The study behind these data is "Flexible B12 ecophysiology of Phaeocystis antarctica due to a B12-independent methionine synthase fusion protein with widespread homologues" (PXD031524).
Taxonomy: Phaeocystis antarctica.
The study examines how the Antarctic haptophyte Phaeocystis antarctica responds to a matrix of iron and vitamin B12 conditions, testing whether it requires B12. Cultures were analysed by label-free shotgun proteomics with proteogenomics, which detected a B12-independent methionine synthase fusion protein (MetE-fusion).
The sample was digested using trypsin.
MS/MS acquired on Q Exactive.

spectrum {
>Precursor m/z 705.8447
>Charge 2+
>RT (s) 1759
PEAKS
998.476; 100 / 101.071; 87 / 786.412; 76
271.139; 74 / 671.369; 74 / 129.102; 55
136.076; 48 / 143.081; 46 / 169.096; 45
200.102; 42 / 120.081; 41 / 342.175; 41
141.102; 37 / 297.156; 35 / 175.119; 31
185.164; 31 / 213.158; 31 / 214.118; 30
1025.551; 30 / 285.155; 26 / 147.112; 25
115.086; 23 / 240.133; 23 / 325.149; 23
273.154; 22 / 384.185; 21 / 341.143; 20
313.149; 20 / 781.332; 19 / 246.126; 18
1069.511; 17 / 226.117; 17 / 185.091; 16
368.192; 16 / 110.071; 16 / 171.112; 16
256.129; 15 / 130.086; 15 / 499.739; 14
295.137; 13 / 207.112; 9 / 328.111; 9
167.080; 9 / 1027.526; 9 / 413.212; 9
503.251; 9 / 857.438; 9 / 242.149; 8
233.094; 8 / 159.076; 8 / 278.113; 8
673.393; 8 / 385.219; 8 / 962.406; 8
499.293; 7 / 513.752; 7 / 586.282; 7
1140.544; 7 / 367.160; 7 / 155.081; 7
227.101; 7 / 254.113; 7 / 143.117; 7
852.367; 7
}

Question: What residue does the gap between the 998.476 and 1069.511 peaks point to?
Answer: Peak-to-peak difference 71.035; matches alanine (A), residue mass 71.037.

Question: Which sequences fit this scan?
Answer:
#1 AAQAAPDDPENLAK	secure, 99%

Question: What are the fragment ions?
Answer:
101.071	Imm-Q
115.086	a2
129.102	y1-H2O
130.086	y1-NH3
143.081	b2
147.112	y1
240.133	internal AAP
254.113	b3-NH3
271.139	b3
325.149	b4-NH3
328.111	internal PDD
341.143	internal PEN
342.175	b4
368.192	internal QAAP
385.219	a5
413.212	b5
499.739	y9(2+)
671.369	y6
998.476	y9
1069.511	y10
1140.544	y11

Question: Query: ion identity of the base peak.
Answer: m/z 998.476 is assigned as y9, that is, the last 9 residues (PDDPENLAK), charge 1+.

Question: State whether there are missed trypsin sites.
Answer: It has none.

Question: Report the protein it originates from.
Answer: Peptidase M16C associated domain-containing protein (PANT1444_LOCUS5199, A0A7S0E829), residues 534 to 547; it is shared, with other genes numbering 1.